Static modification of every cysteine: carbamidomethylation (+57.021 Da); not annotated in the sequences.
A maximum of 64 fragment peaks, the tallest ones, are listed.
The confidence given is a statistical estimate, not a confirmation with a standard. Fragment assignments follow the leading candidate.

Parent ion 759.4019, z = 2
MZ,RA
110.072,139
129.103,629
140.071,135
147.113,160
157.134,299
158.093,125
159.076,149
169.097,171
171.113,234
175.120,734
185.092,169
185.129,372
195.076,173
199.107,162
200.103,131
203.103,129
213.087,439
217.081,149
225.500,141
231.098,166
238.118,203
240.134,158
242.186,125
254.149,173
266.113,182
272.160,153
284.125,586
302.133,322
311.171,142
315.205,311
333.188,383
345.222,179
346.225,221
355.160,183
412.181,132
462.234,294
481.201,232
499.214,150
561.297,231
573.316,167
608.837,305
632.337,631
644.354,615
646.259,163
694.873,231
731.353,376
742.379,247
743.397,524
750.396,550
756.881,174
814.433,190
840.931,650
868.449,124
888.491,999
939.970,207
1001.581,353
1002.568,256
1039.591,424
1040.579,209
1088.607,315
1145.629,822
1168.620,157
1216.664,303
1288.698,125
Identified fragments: y1-NH3 (158.093), int. SA (159.076), int. AV (171.113), y1 (175.120), int. QA (200.103), a2 (203.103), b2-H2O (213.087), int. ES (217.081), b2 (231.098), int. LK (242.186), b3-H2O (284.125), b3 (302.133), y3 (333.188), b4-H2O (355.160), b5-H2O (412.181), y4 (462.234), b6-H2O (499.214), y5 (561.297), y11++ (573.316), y12++ (608.837), y6 (632.337), y13++ (644.354), y14++ (694.873), y7-H2O (742.379), parent-H2O++ (750.396), b9-H2O (868.449), y8 (888.491), y9 (1001.581), y10 (1088.607), y11 (1145.629), y12 (1216.664)
Peptide matches:
1. ETAAGSLKQAVESAR (0.99)
Molecular formula: C62H108N20O24 | Precursor error: +3.1 ppm | Cleavages seen: 12 of 14 | Observed mass: 1516.789 Da

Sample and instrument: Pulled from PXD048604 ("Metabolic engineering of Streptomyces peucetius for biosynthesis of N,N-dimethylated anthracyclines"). organism=Streptomyces peucetius subsp. caesius. The industrial Streptomyces peucetius strain G001 was engineered with aclarubicin and rhodomycin pathway genes and a dnrS deletion to produce N,N-dimethylated anthracyclines. Label-free quantitative proteomics of the engineered strain MAG304, grown in E1 medium and harvested after 2, 3 or 4 days, was used to check whether the P450 DoxA is abundant enough. The protease here was trypsin. Spectra were acquired by HCD fragmentation; the instrument was Q Exactive HF.